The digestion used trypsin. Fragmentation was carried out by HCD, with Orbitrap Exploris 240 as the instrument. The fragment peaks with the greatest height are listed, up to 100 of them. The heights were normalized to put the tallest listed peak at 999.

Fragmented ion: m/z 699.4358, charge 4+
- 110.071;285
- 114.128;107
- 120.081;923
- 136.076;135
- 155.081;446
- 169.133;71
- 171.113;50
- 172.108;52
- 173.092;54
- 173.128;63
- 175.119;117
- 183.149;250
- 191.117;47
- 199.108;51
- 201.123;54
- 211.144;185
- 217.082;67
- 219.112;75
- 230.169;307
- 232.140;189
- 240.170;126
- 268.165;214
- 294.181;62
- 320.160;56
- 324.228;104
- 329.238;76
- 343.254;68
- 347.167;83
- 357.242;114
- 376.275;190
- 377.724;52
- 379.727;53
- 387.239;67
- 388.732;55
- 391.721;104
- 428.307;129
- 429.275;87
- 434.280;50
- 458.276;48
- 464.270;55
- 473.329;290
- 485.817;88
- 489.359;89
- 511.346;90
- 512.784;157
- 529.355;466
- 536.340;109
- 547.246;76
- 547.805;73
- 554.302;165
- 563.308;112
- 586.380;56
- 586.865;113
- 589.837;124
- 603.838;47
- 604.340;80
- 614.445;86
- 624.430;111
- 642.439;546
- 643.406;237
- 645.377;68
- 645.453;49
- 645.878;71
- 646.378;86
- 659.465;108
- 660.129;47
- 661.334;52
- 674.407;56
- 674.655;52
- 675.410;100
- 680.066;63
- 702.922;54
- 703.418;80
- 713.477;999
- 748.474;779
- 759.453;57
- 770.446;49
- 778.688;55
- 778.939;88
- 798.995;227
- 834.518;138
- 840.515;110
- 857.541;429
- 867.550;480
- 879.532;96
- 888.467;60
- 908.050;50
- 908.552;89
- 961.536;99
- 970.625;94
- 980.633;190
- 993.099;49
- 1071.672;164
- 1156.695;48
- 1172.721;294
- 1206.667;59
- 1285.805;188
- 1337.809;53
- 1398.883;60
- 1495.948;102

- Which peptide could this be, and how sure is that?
  [TMT6plex]-VVTIAPGLFATPLLTTLPEK[TMT6plex]VR 0.99

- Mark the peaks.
  120.081,immonium F
155.081,PG internal
171.113,GL internal
173.092,AT internal
173.128,VT-CO internal
175.119,y1+
183.149,PL-CO internal
191.117,FA-CO internal
199.108,TP internal
201.123,VT internal
211.144,PL internal
219.112,FA internal
230.169,cleaved tag
268.165,PGL internal
320.160,FAT internal
324.228,PLL internal
329.238,b1+
428.307,b2+
429.275,y5++
485.817,y6++
511.346,b3-H2O+
529.355,b3+
536.340,y7++
586.380,EK[TMT6plex]V internal
586.865,y8++
614.445,a4+
624.430,b4-H2O+
642.439,b4+
643.406,y9++
713.477,b5+
748.474,y11++
798.995,y12++
834.518,y13++
840.515,y5-NH3+
857.541,y5+
867.550,b7+
908.050,y14++
908.552,y14++ iso1
970.625,y6+
980.633,b8+
993.099,y16++
1071.672,y7+
1172.721,y8+
1285.805,y9+
1398.883,y10+
1495.948,y11+

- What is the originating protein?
  3-hydroxyacyl-CoA dehydrogenase type-2 (Hsd17b10, O08756), residues 193 to 214.

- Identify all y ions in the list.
  y1, y5, y6, y7, y8, y9, y10, y11, y12, y13, y14 and y16.

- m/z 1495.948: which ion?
  The identity of the m/z 1495.948 peak is y11+: the last 11 residues (PLLTTLPEKVR), charge 1+.